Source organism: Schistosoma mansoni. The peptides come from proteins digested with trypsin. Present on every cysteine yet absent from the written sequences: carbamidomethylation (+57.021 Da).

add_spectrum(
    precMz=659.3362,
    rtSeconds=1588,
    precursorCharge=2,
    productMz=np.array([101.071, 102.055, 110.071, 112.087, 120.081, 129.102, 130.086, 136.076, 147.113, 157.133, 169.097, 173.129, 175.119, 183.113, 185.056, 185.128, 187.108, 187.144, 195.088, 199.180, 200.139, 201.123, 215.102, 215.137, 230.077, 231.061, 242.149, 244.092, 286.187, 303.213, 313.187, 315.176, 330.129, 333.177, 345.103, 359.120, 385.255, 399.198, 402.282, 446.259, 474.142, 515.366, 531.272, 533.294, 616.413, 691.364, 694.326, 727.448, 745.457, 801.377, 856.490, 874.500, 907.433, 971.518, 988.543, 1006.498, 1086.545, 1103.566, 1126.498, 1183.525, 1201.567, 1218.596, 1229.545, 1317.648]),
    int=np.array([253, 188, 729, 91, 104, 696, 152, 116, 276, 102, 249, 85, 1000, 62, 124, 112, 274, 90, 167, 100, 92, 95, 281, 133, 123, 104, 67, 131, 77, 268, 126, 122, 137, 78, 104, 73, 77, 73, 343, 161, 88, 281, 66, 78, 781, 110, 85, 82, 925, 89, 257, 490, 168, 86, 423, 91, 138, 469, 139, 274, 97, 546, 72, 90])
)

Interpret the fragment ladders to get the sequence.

The precursor at m/z 659.3362 with charge 2+ has a neutral mass of 1316.658 Da.

y ladder, starting at 19.018 for water plus a proton, read from the C-terminus:
y1 175.119: +156.101 = R
y2 303.213: +128.094 = K
y3 402.282: +99.069 = V
y4 515.366: +113.084 = L/I
y5 616.413: +101.047 = T
y6 745.457: +129.044 = E
y7 874.500: +129.043 = E
y8 988.543: +114.043 = N
y9 1103.566: +115.023 = D
y10 1218.596: +115.030 = D
Difference between MH+ and the last y ion: 99.07 = V

Start at 1.007 (a proton) and follow the b series from the N-terminus:
b2 215.102: +214.095 = a mass that would fit D + V
b3 330.129: +115.027 = D

matched_peptide = VDDNEETIVKR; calculated_mass = 1316.657 Da. Note that the steps do not separate L from I.

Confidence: near certain, 99%
Annotation: 102.055 = E immonium, 112.087 = R-NH3 immonium, 175.119 = y1, 187.108 = a2, 187.144 = int TI-CO, 215.102 = b2, 215.137 = int TI, 230.077 = int DN, 231.061 = int DD, 244.092 = int NE, 286.187 = y2-NH3, 303.213 = y2, 330.129 = b3, 345.103 = int DDN, 359.120 = int DNE, 385.255 = y3-NH3, 402.282 = y3, 515.366 = y4, 616.413 = y5, 727.448 = y6-H2O, 745.457 = y6, 856.490 = y7-H2O, 874.500 = y7, 971.518 = y8-NH3, 988.543 = y8, 1086.545 = y9-NH3, 1103.566 = y9, 1201.567 = y10-NH3, 1218.596 = y10